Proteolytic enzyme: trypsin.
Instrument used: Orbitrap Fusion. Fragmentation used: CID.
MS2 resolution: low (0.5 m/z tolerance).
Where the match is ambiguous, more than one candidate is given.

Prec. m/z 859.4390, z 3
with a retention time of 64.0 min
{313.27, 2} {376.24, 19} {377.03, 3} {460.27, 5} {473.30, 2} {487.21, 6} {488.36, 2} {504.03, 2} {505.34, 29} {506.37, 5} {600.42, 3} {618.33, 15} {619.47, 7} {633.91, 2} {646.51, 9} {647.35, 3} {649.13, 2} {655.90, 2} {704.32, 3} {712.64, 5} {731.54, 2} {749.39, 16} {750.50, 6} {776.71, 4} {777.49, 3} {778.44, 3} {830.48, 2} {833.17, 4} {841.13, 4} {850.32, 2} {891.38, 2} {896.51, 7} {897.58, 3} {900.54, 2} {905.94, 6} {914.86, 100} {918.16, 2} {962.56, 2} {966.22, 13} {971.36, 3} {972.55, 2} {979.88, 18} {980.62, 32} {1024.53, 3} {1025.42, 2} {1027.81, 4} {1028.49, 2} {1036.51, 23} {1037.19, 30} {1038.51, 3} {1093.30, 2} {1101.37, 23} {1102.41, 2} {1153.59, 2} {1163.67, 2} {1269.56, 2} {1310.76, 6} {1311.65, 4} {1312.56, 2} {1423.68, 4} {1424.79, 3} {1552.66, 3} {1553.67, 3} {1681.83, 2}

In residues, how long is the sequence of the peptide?
17 residues long.

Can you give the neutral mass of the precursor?
Evaluating 3 × (m/z − 1.00728) gives 2575.295 Da.

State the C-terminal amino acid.
Lysine, written K.

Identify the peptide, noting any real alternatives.
- (tmt)-TEPFEENSFLEQFMIEK(tmt) (99%)

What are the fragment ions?
376.24  y1
460.27  b2
487.21  y2-H2O
488.36  y2-H2O+i
505.34  y2
506.37  y2+i
600.42  y3-H2O
618.33  y3
619.47  y3+i
704.32  b4
712.64  b10^2
749.39  y4
750.50  y4+i
841.13  b12^2
896.51  y5
897.58  y5+i
914.86  b13^2
979.88  b14^2
1024.53  y6
1036.51  b15^2
1101.37  b16^2
1153.59  y7
1163.67  b8
1423.68  b10
1424.79  b10+i
1552.66  b11
1553.67  b11+i

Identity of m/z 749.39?
Peak at m/z 749.39, assigned y4: the last 4 residues (MIEK), charge 1+.